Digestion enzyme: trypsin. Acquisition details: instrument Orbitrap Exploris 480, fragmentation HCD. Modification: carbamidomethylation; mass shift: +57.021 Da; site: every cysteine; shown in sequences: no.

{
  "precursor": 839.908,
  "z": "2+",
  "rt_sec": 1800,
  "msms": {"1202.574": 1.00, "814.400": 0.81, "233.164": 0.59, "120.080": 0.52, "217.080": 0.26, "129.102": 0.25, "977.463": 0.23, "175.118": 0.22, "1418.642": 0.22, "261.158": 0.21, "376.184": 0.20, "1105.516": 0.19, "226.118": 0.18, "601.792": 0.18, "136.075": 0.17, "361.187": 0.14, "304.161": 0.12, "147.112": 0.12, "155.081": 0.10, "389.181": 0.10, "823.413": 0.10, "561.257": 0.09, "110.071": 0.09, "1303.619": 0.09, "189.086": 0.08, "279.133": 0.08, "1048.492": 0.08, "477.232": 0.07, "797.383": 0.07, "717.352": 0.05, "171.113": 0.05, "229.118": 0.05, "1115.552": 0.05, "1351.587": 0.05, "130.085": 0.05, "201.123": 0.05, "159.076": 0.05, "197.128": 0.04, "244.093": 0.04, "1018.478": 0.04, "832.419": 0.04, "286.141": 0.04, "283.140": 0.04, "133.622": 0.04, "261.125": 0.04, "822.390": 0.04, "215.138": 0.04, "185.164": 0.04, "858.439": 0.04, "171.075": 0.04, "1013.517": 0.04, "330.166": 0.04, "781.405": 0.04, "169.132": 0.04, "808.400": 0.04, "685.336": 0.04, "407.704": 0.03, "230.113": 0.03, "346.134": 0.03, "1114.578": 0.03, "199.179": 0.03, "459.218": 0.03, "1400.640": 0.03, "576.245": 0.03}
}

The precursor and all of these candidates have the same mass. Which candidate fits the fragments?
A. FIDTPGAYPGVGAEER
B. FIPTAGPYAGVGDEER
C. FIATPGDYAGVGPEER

Final answer: A, FIDTPGAYPGVGAEER.

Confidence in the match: 0.99
Fragment annotation: 120.08: imm(F), 136.08: imm(Y), 155.08: internal-PG, 175.12: y1, 189.09: internal-DT-CO, 201.12: internal-ID-CO, 217.08: internal-DT, 226.12: internal-PGA, 229.12: internal-ID, 233.16: a2, 261.16: b2, 304.16: y2, 330.17: internal-IDT, 376.18: b3, 389.18: internal-PGAY, 407.70: y8 2+, 459.22: b4-H2O, 477.23: b4, 561.26: y5, 601.79: y12 2+, 717.35: y7, 814.40: y8, 977.46: y9, 1048.49: y10, 1105.52: y11, 1202.57: y12, 1303.62: y13, 1400.64: y14-H2O, 1418.64: y14